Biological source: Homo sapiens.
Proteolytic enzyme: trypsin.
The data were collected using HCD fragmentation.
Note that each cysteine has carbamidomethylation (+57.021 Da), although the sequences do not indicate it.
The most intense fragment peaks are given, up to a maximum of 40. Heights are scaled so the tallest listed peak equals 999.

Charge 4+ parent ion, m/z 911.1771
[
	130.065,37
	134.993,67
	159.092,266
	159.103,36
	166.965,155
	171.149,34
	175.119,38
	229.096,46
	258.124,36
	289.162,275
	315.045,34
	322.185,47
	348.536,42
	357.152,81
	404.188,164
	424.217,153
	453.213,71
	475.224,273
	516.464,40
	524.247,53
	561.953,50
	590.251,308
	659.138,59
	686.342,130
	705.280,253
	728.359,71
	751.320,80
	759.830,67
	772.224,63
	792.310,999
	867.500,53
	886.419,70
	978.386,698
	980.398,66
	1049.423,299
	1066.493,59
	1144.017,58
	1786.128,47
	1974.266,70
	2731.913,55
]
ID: ASPSVSTAGQPNWNLDEQLKQNGGLAWSDDADGGR
How sure: probable
Alternative assignments: n/a
Molecular formula: C153H233N47O57 | Calculated monoisotopic mass: 3640.6778 Da | Mass error: +0.4 ppm | Matched intensity: 75% | Bond coverage: 12 of 34 | Protein match: AT-rich interactive domain-containing protein 3B (ARID3B, Q8IVW6) | Location: 164-198 | Neutral mass: 3640.679 Da | Order not shown by the fragments: A1-Q10, P11-L15, D16-K20, Q21-L25
Peak identities:
[
	130.065,37 none
	134.993,67 none
	159.092,266 W immonium
	159.103,36 none
	166.965,155 none
	171.149,34 none
	175.119,38 y1
	229.096,46 none
	258.124,36 int AW
	289.162,275 y3
	315.045,34 none
	322.185,47 none
	348.536,42 none
	357.152,81 int QNGG
	404.188,164 y4
	424.217,153 b5-H2O
	453.213,71 none
	475.224,273 y5
	516.464,40 none
	524.247,53 none
	561.953,50 none
	590.251,308 y6
	659.138,59 none
	686.342,130 none
	705.280,253 y7
	728.359,71 none
	751.320,80 y15-NH3(2+)
	759.830,67 y15(2+)
	772.224,63 none
	792.310,999 y8
	867.500,53 none
	886.419,70 b10
	978.386,698 y9
	980.398,66 none
	1049.423,299 y10
	1066.493,59 y20(2+)
	1144.017,58 none
	1786.128,47 none
	1974.266,70 none
	2731.913,55 none
]